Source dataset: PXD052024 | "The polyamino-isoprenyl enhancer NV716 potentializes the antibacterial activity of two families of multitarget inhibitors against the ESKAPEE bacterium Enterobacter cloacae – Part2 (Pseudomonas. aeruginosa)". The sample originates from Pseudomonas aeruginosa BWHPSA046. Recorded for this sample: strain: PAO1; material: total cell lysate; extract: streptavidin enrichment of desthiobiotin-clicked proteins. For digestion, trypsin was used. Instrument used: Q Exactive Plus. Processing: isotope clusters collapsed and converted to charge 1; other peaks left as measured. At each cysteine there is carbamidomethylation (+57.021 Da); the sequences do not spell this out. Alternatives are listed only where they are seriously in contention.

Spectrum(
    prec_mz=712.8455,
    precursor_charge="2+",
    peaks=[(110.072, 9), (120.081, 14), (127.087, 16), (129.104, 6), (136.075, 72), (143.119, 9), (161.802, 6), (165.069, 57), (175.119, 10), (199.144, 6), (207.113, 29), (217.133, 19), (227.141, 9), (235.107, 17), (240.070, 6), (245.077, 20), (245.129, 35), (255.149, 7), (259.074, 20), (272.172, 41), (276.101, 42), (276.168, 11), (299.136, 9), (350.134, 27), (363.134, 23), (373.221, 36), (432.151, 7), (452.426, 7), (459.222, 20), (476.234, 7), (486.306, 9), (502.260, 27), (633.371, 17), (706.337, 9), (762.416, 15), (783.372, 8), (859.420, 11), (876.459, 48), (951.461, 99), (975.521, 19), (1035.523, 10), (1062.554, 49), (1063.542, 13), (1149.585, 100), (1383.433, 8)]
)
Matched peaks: 120.081 immonium F, 175.119 y1+, 255.149 y2-NH3+, 259.074 b2-NH3+, 272.172 y2+, 276.101 b2+, 299.136 b3-CH4SO+, 363.134 b3+, 373.221 y3+, 432.151 b4-H2O+, 486.306 y4+, 633.371 y5+, 762.416 y6+, 859.420 y7-NH3+, 876.459 y7+, 975.521 y8+, 1062.554 y9+, 1149.585 y10+
Assignment: M[Oxidation]QSSVNEFLTPR
How sure: 0.99
Close rivals: none found
Mods: oxidation on M1; Formula: C60H97N17O21S; Theoretical neutral mass: 1423.6766 Da; Precursor error: -0.1 ppm; Cleavages seen: 10 of 11; Source protein: DNA-directed RNA polymerase subunit alpha (rpoA, O52760)